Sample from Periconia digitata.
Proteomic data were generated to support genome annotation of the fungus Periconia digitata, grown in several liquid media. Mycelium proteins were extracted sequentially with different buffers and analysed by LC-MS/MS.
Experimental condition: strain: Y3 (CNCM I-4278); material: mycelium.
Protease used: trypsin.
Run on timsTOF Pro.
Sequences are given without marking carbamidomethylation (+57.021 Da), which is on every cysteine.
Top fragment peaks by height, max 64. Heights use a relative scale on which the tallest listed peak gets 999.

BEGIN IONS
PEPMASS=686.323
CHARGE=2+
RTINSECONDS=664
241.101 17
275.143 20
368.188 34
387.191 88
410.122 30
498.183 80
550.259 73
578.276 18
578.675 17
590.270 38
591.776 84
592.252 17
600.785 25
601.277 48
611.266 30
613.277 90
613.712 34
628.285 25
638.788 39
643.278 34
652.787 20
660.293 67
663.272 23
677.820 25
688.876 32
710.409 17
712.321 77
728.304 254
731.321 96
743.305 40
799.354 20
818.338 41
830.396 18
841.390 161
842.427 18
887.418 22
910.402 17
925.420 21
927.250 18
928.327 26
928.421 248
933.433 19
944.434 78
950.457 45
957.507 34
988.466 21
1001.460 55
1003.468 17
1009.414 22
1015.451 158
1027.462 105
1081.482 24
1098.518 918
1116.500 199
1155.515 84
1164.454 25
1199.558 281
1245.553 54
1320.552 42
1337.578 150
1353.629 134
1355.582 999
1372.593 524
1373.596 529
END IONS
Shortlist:
1. TATPGGGVAASDPDR, very high, 99%
PTMs: none; Share of listed intensity explained: 27%; Cleavages seen: 9 of 14; Source protein: CsbD-like domain-containing protein (PDIGIT_LOCUS5867, A0A9W4UBF5); Taxon: Periconia digitata; Neutral mass: 1370.631 Da; Residues whose order the peaks leave open: T1-A2, A10-D12, P13-R15
Ions assigned: 368.188 internal PGGGV, 387.191 y_3, 591.776 y_13-NH3^2+, 660.293 y_6, 677.820 p-NH3^2+, 731.321 y_7, 830.396 y_8, 887.418 y_9, 944.434 y_10, 1001.460 y_11, 1081.482 y_12-NH3, 1098.518 y_12, 1199.558 y_13